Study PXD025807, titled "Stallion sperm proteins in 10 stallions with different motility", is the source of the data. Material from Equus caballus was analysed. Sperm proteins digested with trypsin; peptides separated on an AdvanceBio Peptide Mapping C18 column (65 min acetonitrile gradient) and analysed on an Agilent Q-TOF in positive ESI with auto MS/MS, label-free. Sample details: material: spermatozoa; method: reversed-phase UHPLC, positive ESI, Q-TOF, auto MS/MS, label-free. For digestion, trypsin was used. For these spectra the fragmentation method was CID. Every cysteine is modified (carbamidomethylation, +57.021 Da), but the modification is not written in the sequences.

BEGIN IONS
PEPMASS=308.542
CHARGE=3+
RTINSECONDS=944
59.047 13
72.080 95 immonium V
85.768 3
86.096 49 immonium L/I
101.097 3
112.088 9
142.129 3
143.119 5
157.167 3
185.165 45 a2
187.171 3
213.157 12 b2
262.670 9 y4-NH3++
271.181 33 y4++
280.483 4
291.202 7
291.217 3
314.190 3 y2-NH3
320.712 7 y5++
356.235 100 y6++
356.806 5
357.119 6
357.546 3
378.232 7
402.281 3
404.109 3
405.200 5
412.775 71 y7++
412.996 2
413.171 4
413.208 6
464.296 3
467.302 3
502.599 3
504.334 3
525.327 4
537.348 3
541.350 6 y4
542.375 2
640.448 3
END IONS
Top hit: VLAVPLRR
Match confidence: 95%
Alternatives: none found
Elemental formula: C42H78N14O9 | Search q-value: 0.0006 | Source protein: H1.7 linker histone, pseudo (A0A9L0T5M4) | Organism: Equus caballus | Residues whose order the peaks leave open: P5-R8